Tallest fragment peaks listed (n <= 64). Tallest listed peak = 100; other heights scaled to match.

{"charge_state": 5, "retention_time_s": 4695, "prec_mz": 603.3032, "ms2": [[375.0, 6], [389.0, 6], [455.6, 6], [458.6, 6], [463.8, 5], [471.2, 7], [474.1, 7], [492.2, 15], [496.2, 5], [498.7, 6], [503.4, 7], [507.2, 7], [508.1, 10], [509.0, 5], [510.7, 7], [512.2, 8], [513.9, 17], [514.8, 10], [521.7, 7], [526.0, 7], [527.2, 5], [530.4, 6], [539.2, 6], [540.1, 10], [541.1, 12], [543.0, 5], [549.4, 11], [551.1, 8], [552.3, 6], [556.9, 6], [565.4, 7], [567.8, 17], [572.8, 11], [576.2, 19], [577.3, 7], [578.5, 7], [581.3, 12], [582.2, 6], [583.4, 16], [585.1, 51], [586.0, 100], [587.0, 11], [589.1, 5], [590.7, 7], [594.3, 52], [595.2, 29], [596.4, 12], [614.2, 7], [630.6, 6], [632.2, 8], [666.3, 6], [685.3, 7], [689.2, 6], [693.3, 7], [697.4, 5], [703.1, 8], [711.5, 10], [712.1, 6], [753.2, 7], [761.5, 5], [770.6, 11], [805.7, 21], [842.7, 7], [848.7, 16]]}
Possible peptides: none found
Observed mass: 3011.480 Da

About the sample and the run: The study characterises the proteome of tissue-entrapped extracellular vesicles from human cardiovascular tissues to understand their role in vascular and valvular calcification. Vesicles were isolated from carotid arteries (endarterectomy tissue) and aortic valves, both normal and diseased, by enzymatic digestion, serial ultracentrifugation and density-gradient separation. Sample details: organism: Homo sapiens; material: carotid artery tissue extracellular vesicles. Enzymatic digestion was performed using trypsin. Fragment spectra were generated by CID and measured on Orbitrap Fusion Lumos. MS2 resolution: low (0.5 m/z tolerance).